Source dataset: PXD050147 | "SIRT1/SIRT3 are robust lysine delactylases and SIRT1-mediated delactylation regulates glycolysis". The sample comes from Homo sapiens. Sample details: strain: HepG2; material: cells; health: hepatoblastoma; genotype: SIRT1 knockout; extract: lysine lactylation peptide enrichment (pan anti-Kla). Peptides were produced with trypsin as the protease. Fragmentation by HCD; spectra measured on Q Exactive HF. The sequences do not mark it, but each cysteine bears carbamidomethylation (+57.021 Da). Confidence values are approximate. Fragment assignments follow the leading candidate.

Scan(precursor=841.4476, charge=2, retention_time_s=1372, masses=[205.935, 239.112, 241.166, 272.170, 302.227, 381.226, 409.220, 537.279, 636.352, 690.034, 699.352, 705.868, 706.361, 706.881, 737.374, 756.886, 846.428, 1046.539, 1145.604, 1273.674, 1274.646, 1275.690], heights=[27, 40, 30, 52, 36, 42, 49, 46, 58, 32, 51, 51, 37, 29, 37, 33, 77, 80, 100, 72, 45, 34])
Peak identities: 1145.604 is y9+, 1046.539 is y8+, 846.428 is y7+, 1273.674 is y10+, 636.352 is b6+, 272.170 is y2+, 705.868 is b12++, 699.352 is y6+, 409.220 is b4+, 537.279 is b5+, 381.226 is a4+, 239.112 is int(TH)
Leading candidate: AVTHQVK[Lactyl]FGQQNPR
Reliability: possible
Precursor neutral mass: 1680.881 Da